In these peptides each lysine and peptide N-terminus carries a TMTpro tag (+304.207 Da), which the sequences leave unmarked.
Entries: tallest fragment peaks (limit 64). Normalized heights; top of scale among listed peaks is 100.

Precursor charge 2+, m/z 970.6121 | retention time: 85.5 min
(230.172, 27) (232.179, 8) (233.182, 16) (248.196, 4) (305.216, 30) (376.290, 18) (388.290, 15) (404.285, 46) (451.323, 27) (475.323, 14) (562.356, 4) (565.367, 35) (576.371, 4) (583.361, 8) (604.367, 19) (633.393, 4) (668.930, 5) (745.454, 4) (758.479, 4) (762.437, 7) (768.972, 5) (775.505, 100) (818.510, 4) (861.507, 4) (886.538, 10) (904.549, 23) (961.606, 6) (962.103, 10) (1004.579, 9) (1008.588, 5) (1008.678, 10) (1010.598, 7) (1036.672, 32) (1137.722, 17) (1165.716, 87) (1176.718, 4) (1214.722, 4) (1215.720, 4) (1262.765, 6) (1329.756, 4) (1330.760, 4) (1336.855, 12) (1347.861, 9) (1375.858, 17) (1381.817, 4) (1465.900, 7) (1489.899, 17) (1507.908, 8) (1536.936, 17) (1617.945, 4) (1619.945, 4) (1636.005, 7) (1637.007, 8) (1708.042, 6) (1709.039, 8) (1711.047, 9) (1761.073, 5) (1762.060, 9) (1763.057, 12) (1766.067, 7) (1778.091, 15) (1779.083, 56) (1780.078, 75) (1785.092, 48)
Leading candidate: VAEKEPINK
Estimated probability: 99%
Modifications: only the fixed ones
Elemental formula: C69[13C]21H153N15[15N]6O24
Calculated monoisotopic mass: 1939.1924 Da
Precursor error: +8.9 ppm
Bond coverage: 8 of 8
Species: Mus musculus
Measured neutral mass: 1939.210 Da
Fragment matches:
- whole tag, 305.216
- a1, 376.290
- b1, 404.285
- y1, 451.323
- b2, 475.323
- int EK, 562.356
- y2, 565.367
- a3, 576.371
- b5 2+, 583.361
- b3, 604.367
- int AEK, 633.393
- y6 2+, 668.930
- b8 2+, 745.454
- y4-NH3, 758.479
- int AEKE, 762.437
- y8 2+, 768.972
- y4, 775.505
- y5-H2O, 886.538
- y5, 904.549
- parent-H2O 2+, 961.606
- parent-NH3 2+, 962.103
- a4, 1008.678
- b4, 1036.672
- a5, 1137.722
- b5, 1165.716
- b6, 1262.765
- y6, 1336.855
- a7, 1347.861
- b7, 1375.858
- y7, 1465.900
- b8, 1489.899
- y8, 1536.936

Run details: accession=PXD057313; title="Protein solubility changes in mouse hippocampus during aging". Species sampled: Mus musculus. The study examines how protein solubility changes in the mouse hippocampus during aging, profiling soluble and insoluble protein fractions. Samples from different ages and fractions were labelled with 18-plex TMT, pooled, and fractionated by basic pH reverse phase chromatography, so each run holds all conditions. Sample details: run type: fraction series; material: hippocampus; fraction: 1. Cleavage enzyme: trypsin. Spectra were acquired by HCD fragmentation; the instrument was Orbitrap Exploris 480.